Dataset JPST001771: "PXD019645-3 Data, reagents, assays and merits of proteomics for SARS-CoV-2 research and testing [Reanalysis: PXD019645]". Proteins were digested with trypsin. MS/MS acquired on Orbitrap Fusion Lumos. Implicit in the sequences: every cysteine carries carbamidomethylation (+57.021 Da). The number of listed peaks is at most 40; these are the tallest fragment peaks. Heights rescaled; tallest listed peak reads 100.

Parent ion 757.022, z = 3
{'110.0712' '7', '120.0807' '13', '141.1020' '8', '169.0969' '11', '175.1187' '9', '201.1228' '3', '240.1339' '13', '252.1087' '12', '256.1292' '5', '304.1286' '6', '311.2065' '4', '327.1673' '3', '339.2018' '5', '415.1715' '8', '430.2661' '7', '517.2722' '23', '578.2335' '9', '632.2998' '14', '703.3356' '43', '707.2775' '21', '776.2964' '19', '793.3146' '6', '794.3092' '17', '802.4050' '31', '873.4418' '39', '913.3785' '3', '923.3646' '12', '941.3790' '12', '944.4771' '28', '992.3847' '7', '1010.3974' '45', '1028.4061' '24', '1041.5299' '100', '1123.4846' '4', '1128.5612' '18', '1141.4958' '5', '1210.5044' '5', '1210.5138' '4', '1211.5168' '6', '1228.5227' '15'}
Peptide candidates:
- HNYYESFSLSPAAVADNVER (confident, 99%)
Mods: none
Formula: C100H145N27O34
Calculated mass: 2268.0447 Da
Share of listed intensity explained: 93%
Residues the ladder does not order: H1-N2, N17-E19
Fragment ions: 175.1187 [y1]; 517.2722 [y4]; 632.2998 [y5]; 703.3356 [y6]; 802.4050 [y7]; 873.4418 [y8]; 944.4771 [y9]; 1041.5299 [y10]; 1128.5612 [y11]; 252.1087 [b2]; 415.1715 [b3]; 578.2335 [b4]; 707.2775 [b5]; 794.3092 [b6]; 941.3790 [b7]; 1028.4061 [b8]; 1141.4958 [b9]; 1228.5227 [b10]; 776.2964 [b6-H2O]; 923.3646 [b7-H2O]; 1010.3974 [b8-H2O]; 1123.4846 [b9-H2O]; 1210.5138 [b10-H2O]; 913.3785 [a7]; 141.1020 [int PA-CO]; 169.0969 [int PA]; 201.1228 [int SL]; 240.1339 [int PAA]; 256.1292 [int SPA]; 327.1673 [int SPAA]; 339.2018 [int PAAV]; 110.0712 [H immonium]; 120.0807 [F immonium]